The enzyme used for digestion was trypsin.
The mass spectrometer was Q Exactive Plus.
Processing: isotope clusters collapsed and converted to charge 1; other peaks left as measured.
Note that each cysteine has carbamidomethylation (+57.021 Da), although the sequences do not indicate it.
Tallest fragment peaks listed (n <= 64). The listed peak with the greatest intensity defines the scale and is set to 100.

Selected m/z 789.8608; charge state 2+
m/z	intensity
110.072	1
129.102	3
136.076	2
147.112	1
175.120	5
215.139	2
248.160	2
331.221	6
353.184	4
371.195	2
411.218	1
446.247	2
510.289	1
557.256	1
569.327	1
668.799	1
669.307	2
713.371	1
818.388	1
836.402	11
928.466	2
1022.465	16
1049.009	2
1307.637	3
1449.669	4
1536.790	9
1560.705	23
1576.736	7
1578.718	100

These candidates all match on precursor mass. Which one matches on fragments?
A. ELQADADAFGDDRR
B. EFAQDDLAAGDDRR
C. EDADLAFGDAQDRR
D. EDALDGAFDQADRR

Answer A: ELQADADAFGDDRR. Matched b and y ions: 9 for A, 4 for B, 4 for C and 4 for D.

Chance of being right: 99%
Assigned peaks: [(175.12, "y1"), (215.14, "a2"), (331.22, "y2"), (353.18, "b3-H2O"), (371.20, "b3"), (446.25, "y3"), (557.26, "b5"), (668.80, "y12(2+)"), (818.39, "y7-H2O"), (836.40, "y7"), (1022.47, "y9"), (1449.67, "y13"), (1578.72, "precursor")]